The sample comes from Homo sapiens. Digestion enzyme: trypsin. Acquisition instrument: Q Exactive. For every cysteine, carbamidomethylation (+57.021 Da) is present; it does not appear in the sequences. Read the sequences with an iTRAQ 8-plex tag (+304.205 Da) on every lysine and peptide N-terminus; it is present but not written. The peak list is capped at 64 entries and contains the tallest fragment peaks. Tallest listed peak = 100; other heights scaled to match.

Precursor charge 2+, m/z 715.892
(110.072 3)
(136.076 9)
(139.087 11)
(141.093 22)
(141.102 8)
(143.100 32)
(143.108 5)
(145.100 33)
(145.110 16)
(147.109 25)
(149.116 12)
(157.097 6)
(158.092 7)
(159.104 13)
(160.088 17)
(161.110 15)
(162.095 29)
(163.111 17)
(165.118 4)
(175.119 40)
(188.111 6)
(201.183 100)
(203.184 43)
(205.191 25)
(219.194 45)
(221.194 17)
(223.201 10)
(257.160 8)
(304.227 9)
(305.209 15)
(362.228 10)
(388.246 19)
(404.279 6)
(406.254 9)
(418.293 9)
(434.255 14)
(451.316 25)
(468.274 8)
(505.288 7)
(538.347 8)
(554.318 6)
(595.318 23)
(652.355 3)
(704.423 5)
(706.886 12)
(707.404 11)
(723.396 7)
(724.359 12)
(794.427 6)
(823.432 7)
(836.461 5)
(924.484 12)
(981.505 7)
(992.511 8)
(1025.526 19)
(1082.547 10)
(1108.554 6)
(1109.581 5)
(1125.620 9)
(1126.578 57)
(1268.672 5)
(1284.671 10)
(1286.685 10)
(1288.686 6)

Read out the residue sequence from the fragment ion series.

The 2+ precursor ion, m/z 715.892, has neutral mass 1429.769 Da.

We read the y series from the C-terminus, starting from water plus a proton (19.018):
y1 175.119: +156.101 = R
y ion 595.318: +420.199 = a gap of unknown composition
y ion 724.359: +129.041 = E
y ion 823.432: +99.073 = V
y ion 924.484: +101.052 = T
y ion 1025.526: +101.042 = T
Whole peptide (MH+) minus the last y ion: 405.25 = T with the terminal +304.21

b series read N-terminus first; origin at a proton (1.007):
b1 406.254: +405.247 = T with the terminal +304.21
b ion 836.461: +430.207 = a gap of unknown composition

That gives TTTVE<420.199>R; these steps do not settle the rest.

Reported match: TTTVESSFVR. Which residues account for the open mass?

SSFV accounts for the 420.199 gap (calc. 420.201).
The whole peptide comes to 1429.772 Da, against 1429.769 measured.

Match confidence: 99%
Fragment assignments: 175.119: y1 | 595.318: y5 | 724.359: y6 | 823.432: y7 | 924.484: y8 | 1025.526: y9 | 406.254: b1 | 836.461: b5 | 158.092: y1-NH3 | 257.160: y2-NH3 | 992.511: b7-H2O | 706.886: parent-H2O^2